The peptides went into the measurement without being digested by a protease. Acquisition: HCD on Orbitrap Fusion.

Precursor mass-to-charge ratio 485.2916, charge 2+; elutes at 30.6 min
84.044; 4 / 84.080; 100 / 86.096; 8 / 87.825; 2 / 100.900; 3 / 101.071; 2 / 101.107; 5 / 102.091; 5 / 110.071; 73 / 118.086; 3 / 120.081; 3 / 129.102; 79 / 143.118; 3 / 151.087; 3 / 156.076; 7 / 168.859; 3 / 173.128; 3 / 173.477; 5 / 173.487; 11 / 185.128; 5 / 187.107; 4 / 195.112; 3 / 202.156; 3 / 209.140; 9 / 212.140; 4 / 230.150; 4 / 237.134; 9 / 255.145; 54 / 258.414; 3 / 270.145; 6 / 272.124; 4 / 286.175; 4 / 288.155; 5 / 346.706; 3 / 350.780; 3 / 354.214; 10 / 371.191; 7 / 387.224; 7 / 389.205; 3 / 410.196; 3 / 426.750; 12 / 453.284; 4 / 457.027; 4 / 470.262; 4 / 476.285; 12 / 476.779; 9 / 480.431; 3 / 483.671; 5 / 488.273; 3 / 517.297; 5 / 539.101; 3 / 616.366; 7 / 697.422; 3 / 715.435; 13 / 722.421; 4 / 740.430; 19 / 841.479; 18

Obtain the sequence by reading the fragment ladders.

The neutral mass is 968.569 Da for the 2+ precursor at m/z 485.2916.

y ions read from the C-terminal end; the starting point is water plus a proton (19.018):
y1 118.086: +99.068 = V
y2 255.145: +137.059 = H
y3 354.214: +99.069 = V
y4 453.284: +99.070 = V
y ion 740.430: +287.146 = possibly M + R, or T + W (order not shown)
y ion 841.479: +101.049 = T
Subtract the last y ion from the whole peptide (MH+): 128.10 = K

b ions in order from the N-terminus, measured from a proton (1.007):
b2 230.150: +229.143 = possibly K + T (order not shown)
b ion 517.297: +287.147 = possibly M + R (order not shown)
b ion 616.366: +99.069 = V
b ion 715.435: +99.069 = V
Whole peptide (MH+, less water) minus the last b ion: 236.13 = possibly H + V (order not shown)

These steps get as far as KT(287.147 Da)VVHV, leaving the gaps open.

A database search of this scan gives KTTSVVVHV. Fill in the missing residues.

287.147: TSV, 287.148 by calculation
Calculated mass 968.565 Da; observed 968.569 Da.

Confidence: 99%
Fragment ions: {"Imm-K-NH3": 84.080, "a_1": 101.107, "Imm-H": 110.071, "y_1": 118.086, "int. SV": 187.107, "a_2": 202.156, "b_2-H2O": 212.140, "b_2": 230.150, "y_2-H2O": 237.134, "y_2": 255.145, "int. TSV-H2O": 270.145, "int. SVV": 286.175, "int. TSV": 288.155, "y_3": 354.214, "int. TSVV": 387.224, "int. TTSV": 389.205, "b_8++": 426.750, "y_4": 453.284, "precursor-H2O++": 476.285, "precursor-NH3++": 476.779, "b_5": 517.297, "b_6": 616.366, "b_7-H2O": 697.422, "b_7": 715.435, "y_7-H2O": 722.421, "y_7": 740.430, "y_8": 841.479}